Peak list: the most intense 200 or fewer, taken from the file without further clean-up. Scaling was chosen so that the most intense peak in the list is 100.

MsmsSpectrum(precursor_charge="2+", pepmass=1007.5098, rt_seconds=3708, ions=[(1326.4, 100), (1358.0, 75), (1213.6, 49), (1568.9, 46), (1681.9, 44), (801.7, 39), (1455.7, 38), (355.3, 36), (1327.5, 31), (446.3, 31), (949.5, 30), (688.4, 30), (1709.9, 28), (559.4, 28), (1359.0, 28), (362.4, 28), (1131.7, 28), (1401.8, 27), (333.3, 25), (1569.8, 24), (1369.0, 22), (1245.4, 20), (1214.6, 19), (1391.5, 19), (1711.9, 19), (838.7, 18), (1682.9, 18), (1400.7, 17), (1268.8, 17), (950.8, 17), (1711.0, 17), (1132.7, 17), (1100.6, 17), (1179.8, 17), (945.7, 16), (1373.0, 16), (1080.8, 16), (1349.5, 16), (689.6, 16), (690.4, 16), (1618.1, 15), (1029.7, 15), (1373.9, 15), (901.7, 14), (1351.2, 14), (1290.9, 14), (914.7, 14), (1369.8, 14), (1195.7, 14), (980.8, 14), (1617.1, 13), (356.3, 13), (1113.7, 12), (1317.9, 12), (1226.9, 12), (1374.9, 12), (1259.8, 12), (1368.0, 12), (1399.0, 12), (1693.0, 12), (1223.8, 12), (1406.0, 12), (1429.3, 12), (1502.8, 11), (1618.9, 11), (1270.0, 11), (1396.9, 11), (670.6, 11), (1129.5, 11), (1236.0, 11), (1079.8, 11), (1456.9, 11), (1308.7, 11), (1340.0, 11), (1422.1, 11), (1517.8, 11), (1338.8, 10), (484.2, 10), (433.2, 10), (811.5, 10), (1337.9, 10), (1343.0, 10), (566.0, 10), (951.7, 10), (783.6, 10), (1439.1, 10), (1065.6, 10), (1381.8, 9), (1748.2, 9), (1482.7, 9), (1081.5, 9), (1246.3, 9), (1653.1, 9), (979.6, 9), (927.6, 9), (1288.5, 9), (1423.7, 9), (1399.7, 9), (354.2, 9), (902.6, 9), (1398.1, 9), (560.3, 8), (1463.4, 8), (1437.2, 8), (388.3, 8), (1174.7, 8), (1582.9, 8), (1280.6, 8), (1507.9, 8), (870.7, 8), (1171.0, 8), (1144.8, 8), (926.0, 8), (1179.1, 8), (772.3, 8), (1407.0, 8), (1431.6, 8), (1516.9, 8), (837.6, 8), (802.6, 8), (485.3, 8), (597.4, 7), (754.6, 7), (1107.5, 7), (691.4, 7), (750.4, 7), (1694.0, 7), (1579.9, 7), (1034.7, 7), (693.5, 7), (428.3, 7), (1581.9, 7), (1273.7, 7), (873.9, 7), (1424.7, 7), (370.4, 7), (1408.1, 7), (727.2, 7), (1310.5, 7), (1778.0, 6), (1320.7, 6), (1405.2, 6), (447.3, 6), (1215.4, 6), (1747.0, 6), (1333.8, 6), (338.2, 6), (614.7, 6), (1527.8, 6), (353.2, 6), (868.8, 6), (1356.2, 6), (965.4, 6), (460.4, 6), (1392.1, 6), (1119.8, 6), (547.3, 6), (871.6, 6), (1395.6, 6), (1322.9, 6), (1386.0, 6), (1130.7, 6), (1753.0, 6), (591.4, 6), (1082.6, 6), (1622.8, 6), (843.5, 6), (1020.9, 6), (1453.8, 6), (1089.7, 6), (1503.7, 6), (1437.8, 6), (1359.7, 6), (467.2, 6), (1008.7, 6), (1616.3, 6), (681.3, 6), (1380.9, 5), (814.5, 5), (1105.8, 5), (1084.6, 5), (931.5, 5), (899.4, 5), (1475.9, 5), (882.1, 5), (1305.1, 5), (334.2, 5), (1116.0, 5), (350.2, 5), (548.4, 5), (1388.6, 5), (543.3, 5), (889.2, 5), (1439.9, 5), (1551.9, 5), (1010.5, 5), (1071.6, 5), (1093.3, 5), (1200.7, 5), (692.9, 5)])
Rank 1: (+304.21)-GAGTDENC(+47.98)LIEILASR (prob. 0.90)
PTMs: an iTRAQ 8-plex tag on the N-terminus and trioxidation on C8
Monoisotopic mass: 2012.9991 Da
Precursor mass error: +2.9 ppm
Measured neutral mass: 2013.005 Da
Peak annotations: 333.3 = y3, 362.4 = b1, 428.3 = y4-18, 433.2 = b2, 446.3 = y4, 447.3 = y4+i, 559.4 = y5, 560.3 = y5+i, 591.4 = b4, 688.4 = y6, 689.6 = y6+i, 801.7 = y7, 802.6 = y7+i, 914.7 = y8, 931.5 = b7-18, 949.5 = b7, 1065.6 = y9, 1213.6 = b9, 1214.6 = b9+i, 1308.7 = y11, 1423.7 = y12, 1424.7 = y12+i, 1455.7 = b11, 1568.9 = b12, 1569.8 = b12+i, 1581.9 = y14, 1582.9 = y14+i, 1681.9 = b13, 1682.9 = b13+i, 1753.0 = b14

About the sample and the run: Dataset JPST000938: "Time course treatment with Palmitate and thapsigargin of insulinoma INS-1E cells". Organism: Rattus rattus. The proteins underwent trypsin digestion. The fragmentation method was CID, and the measurements were made on LTQ Orbitrap Velos. Low-resolution MS/MS; allow 0.5 m/z on fragment masses.